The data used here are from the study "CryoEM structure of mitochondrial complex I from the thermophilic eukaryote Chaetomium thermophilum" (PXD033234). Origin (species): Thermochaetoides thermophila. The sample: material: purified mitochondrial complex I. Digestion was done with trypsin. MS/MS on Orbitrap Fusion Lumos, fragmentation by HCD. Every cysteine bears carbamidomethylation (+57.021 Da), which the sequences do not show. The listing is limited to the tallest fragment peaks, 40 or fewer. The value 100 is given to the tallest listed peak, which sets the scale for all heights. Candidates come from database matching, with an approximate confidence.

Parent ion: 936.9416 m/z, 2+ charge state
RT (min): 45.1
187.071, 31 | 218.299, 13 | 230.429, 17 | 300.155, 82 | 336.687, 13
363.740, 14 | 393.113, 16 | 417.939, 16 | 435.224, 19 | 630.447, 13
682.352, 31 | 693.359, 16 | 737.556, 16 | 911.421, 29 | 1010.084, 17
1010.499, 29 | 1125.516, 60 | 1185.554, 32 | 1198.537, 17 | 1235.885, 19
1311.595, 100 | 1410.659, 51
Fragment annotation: 187.071 [b2], 300.155 [b3], 682.352 [y6], 911.421 [y8], 1125.516 [y10], 1311.595 [y11], 1410.659 [y12]
Shortlist: {"GELYVWDVNDTSTAFR": 0.99}
PTMs: none
Elemental formula: C84H121N21O28
Theoretical neutral mass: 1871.8690 Da
Precursor error: -0.2 ppm
Matched intensity: 59%
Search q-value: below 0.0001
Neutral mass: 1871.869 Da
Order not fixed by the main ion series: G1-E2, D7-V8, N9-D10, T11-R16